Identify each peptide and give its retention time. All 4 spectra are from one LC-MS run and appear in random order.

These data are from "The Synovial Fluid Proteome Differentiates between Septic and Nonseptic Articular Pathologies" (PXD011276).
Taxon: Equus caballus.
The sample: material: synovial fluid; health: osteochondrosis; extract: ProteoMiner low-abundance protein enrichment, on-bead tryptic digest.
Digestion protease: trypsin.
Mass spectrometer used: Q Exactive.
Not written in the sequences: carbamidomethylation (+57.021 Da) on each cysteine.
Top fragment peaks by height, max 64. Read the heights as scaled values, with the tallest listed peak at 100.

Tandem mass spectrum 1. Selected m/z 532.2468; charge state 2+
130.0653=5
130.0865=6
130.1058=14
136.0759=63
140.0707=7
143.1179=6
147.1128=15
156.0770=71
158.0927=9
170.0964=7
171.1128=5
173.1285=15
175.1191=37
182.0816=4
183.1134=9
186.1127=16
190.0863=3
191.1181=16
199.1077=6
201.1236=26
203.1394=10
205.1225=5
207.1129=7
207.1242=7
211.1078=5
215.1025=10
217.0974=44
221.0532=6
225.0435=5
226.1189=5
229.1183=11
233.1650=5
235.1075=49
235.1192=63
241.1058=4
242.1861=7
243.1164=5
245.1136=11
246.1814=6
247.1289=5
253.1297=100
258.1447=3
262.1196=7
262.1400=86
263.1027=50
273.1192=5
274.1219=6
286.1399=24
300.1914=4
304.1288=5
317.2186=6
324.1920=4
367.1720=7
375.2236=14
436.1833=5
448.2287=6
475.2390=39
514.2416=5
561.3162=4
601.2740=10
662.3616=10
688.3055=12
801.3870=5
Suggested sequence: FDLSSFNPH
Chance of being right: 99%
Close rivals: n/a
Ions assigned: 156.0770: y(1); 253.1297: y(2); 367.1720: y(3); 514.2416: y(4); 601.2740: y(5); 688.3055: y(6); 801.3870: y(7); 263.1027: b(2); 235.1192: y(2)-18; 235.1075: a(2); 436.1833: SSFN internal
Elution time: 48.6 minutes

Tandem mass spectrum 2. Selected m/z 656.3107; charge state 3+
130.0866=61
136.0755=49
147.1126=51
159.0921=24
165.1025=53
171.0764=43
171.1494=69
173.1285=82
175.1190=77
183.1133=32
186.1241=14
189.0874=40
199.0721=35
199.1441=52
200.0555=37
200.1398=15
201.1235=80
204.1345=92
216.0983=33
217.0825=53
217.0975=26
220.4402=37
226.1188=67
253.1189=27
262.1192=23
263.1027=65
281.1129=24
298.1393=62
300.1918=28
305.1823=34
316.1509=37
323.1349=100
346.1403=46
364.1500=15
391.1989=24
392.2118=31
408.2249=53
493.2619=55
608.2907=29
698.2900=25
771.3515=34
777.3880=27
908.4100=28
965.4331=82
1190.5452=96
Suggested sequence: FN(deam)TVVTNPQGHYDTSTGK
Chance of being right: 98%
Close rivals: n/a
Ions assigned: 147.1126: y(1); 204.1345: y(2); 305.1823: y(3); 392.2118: y(4); 493.2619: y(5); 608.2907: y(6); 771.3515: y(7); 908.4100: y(8); 965.4331: y(9); 1190.5452: y(11); 263.1027: b(2); 364.1500: b(3); 130.0866: y(1)-17; 186.1241: y(2)-18; 346.1403: b(3)-18; 298.1393: N(deam)TV-18 internal; 300.1918: TVV internal; 316.1509: N(deam)TV internal; 698.2900: PQGHYD internal; 136.0755: imm. Y
Elution time: 29.3 minutes

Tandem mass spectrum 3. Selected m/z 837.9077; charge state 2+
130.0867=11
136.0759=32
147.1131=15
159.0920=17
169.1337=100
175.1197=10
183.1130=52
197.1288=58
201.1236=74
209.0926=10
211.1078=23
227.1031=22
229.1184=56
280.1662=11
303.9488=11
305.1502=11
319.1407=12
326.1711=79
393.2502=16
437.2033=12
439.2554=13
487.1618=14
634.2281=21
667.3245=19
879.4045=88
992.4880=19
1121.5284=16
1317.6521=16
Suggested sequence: EVEPVELPN(deam)CNFVK
Chance of being right: 90%
Close rivals: EVEPVELPNCN(deam)FVK, probability 5%
The site of the modification is ambiguous.
Ions assigned under the best match: 147.1131: y(1); 393.2502: y(3); 667.3245: y(5); 879.4045: y(7); 992.4880: y(8); 1121.5284: y(9); 1317.6521: y(11); 229.1184: b(2); 130.0867: y(1)-17; 211.1078: b(2)-18; 437.2033: b(4)-18; 201.1236: a(2); 169.1337: PV-28 internal; 197.1288: PV internal; 209.0926: EP-18 internal; 227.1031: EP internal; 326.1711: VEP internal; 439.2554: PVEL internal; 487.1618: PN(deam)CN internal; 634.2281: PN(deam)CNF internal
Elution time: 47.8 minutes

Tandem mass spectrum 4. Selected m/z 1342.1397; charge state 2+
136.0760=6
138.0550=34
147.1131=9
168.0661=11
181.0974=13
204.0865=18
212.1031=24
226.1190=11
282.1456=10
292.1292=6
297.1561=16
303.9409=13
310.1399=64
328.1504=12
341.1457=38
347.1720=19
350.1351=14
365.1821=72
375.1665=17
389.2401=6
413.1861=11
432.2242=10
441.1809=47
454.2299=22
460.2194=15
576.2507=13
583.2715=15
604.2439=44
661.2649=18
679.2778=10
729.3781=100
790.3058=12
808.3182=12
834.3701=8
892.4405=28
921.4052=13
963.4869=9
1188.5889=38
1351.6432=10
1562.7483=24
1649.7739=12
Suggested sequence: EPTMYGEILSPNYPQAYPNEIEK
Chance of being right: 99%
Close rivals: n/a
Ions assigned: 147.1131: y(1); 389.2401: y(3); 729.3781: y(6); 892.4405: y(7); 963.4869: y(8); 1188.5889: y(10); 1351.6432: y(11); 1562.7483: y(13); 1649.7739: y(14); 328.1504: b(3); 679.2778: b(6); 808.3182: b(7); 921.4052: b(8); 310.1399: b(3)-18; 441.1809: b(4)-18; 604.2439: b(5)-18; 661.2649: b(6)-18; 790.3058: b(7)-18; 212.1031: PN internal; 226.1190: PQ internal; 297.1561: PQA internal; 341.1457: PNE internal; 350.1351: YGE internal; 375.1665: PNY internal; 454.2299: PNEI internal; 460.2194: YPQA internal; 583.2715: PNEIE internal; 136.0760: imm. Y
Elution time: 54.6 minutes